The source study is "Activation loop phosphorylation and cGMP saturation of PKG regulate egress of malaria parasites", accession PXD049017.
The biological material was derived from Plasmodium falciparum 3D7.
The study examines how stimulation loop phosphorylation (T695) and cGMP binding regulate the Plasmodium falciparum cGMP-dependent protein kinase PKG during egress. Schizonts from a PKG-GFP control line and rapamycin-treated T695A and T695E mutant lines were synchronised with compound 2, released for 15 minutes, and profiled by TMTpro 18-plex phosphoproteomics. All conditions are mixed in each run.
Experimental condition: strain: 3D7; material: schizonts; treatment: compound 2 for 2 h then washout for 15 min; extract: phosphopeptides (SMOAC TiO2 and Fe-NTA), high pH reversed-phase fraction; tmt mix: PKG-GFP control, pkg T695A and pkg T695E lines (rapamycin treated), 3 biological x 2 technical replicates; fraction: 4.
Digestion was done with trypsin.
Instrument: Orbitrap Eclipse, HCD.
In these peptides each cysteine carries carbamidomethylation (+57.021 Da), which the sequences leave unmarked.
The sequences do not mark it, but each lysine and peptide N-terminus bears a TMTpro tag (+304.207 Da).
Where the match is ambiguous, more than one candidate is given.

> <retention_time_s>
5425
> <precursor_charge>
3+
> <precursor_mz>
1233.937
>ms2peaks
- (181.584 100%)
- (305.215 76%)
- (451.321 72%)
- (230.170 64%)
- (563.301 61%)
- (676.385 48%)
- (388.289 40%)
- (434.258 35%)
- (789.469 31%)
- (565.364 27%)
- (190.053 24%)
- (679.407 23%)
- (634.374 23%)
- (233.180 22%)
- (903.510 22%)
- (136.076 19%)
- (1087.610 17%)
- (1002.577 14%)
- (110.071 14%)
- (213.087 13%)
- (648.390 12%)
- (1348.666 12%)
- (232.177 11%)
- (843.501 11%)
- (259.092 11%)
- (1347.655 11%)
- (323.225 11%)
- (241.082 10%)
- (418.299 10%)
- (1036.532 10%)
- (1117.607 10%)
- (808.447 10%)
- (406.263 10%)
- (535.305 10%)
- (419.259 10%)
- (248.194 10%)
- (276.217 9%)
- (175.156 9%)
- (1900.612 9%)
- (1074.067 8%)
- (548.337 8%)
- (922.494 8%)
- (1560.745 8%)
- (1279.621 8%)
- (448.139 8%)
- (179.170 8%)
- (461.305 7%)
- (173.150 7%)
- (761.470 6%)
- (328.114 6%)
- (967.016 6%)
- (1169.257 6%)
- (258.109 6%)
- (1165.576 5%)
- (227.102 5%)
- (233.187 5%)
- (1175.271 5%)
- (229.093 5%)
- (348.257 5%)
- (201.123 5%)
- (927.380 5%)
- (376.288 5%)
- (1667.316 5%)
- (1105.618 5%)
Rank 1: EELLNVDDDKM[+15.9949]S[+79.9663]VDINENNENNK (99%)
Modified residues: oxidation on M11 and phosphorylation on S12 | Chemical formula: C132[13C]21H251N34[15N]6O60PS | Calculated monoisotopic mass: 3698.7804 Da | Share of listed intensity explained: 49% | Bonds covered: 16 of 22 | Protein: WD repeat-containing protein, putative (PF3D7_1004200, Q8IJZ5) | Taxon: Plasmodium falciparum | Neutral mass: 3698.789 Da | Order not shown by the fragments: K10-I15
Assigned peaks: y1 at 451.321, y2 at 565.364, y3 at 679.407, y4 at 808.447, y5 at 922.494, y6 at 1036.532, y7 at 1165.576, y8 at 1279.621, b1 at 434.258, b2 at 563.301, b3 at 676.385, b4 at 789.469, b5 at 903.510, b6 at 1002.577, b7 at 1117.607, b9 at 1347.655, y2-NH3 at 548.337, y21-NH3++ at 1560.745, a1 at 406.263, a2 at 535.305, a3 at 648.390, a4 at 761.470, internal-NN at 229.093, tag ion at 305.215, b9 M+1 at 1348.666